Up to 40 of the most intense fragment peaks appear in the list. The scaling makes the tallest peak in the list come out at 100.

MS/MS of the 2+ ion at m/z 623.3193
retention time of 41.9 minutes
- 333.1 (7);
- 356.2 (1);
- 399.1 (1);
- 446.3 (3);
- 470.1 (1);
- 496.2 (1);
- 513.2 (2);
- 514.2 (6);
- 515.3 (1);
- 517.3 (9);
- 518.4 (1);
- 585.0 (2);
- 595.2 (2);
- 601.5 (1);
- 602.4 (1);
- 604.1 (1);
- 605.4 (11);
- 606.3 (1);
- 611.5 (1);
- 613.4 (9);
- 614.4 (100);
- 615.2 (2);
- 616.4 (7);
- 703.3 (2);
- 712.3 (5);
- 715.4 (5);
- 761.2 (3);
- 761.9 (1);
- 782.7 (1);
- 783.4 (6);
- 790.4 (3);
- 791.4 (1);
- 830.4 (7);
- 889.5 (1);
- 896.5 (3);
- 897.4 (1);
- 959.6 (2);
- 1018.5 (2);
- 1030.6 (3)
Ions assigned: 333.1: y3 +ADK; 446.3: y4 +I; 517.3: y5 +A; 616.4: y6 +V; 715.4: y7 +V; 830.4: y8 +D; 959.6: y9 +E; 1030.6: y10 +A; 514.2: b5-NH3; 613.4: b6-NH3; 712.3: b7-NH3; 783.4: b8-NH3; 896.5: b9-NH3; 614.4: precursor-H2O 2+; 515.3: b5-NH3 M+1; 518.4: y5 M+1; 897.4: b9-NH3 M+1
Likeliest peptide: QSAEDVVAIADK
Estimated confidence: 99%
Not ruled out: none found
Mods: none | Calculated mass: 1244.6248 Da | Precursor error: -0.6 ppm | Source protein: Methyl-accepting chemotaxis protein (SAMN02745229_04120, A0A1M6GPJ3) | Location: 386-397

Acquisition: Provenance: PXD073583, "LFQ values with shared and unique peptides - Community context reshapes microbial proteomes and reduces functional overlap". Sample details: medium: YCFA medium. Cleavage enzyme: trypsin. Acquired with CID fragmentation. Low-resolution MS/MS; allow 0.5 m/z on fragment masses.